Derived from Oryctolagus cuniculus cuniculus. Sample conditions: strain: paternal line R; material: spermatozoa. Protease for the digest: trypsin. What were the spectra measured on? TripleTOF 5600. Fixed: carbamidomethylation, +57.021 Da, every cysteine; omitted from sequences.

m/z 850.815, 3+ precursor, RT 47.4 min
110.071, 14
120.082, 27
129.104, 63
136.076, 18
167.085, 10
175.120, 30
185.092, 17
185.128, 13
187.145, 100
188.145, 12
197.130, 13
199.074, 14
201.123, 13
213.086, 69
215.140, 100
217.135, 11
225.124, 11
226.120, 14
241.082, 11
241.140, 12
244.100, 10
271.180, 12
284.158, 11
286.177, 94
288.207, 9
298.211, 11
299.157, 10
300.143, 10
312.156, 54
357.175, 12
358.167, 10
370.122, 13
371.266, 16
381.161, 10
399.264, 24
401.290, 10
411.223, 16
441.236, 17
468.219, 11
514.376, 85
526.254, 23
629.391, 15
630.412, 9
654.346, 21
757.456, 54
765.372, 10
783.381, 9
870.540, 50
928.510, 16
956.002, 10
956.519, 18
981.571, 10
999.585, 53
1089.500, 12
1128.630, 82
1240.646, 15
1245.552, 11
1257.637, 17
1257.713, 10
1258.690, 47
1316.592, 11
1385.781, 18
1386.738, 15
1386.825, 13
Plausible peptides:
- TLAIIKPDVVDKEEEIQDIILR - 0.99
PTMs: none; Calculated monoisotopic mass: 2549.4316 Da; Share of listed intensity explained: 65%; Protein: Nucleoside diphosphate kinase homolog 5 (NME5, G1U1P7); Neutral mass: 2549.423 Da
Fragment annotation: y1 (175.120), int(PD-CO) (185.092), int(LA) (185.128), a2 (187.145), b2-H2O (197.130), int(PD) (213.086), b2 (215.140), y2-NH3 (271.180), b3 (286.177), y2 (288.207), int(PDV) (312.156), a4 (371.266), b4 (399.264), y3 (401.290), int(PDVV) (411.223), y4 (514.376), int(PDVVD) (526.254), y5 (629.391), int(PDVVDK) (654.346), y6 (757.456), y7 (870.540), y16^2 (956.002), y8-H2O (981.571), y8 (999.585), y9 (1128.630), y10-NH3 (1240.646), y11 (1385.781)